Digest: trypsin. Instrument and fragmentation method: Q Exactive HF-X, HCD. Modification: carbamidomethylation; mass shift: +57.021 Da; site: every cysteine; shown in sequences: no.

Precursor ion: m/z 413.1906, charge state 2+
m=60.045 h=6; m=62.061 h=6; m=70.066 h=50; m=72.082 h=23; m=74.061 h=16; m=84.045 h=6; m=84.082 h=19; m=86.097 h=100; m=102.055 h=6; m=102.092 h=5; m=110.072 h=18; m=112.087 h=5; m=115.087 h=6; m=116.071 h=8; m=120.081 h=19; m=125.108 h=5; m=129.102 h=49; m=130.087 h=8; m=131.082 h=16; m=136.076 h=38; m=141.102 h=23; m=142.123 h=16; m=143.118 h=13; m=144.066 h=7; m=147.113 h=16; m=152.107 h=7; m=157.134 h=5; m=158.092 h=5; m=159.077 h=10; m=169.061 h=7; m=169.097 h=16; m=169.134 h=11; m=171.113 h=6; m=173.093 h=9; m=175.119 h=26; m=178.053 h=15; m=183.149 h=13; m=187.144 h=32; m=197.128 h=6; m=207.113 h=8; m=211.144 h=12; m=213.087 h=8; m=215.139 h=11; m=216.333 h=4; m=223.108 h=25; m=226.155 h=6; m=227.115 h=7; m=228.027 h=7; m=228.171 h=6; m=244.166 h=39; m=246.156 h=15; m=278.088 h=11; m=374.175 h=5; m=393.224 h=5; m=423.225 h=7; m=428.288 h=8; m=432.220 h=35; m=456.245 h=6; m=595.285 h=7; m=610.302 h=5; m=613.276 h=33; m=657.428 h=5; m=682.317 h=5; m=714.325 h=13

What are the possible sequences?
[Acetyl]-TSYGEAR, 99%

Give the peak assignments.
y1 (175.119); y2 (246.156); y4 (432.220); y5 (595.285); y6 (682.317); b1 (144.066); y1-NH3 (158.092); b2-H2O (213.087); a1 (116.071); imm S (60.045); imm T (74.061); imm E-H2O (84.045); imm E (102.055); imm R-NH3 (112.087); imm Y (136.076)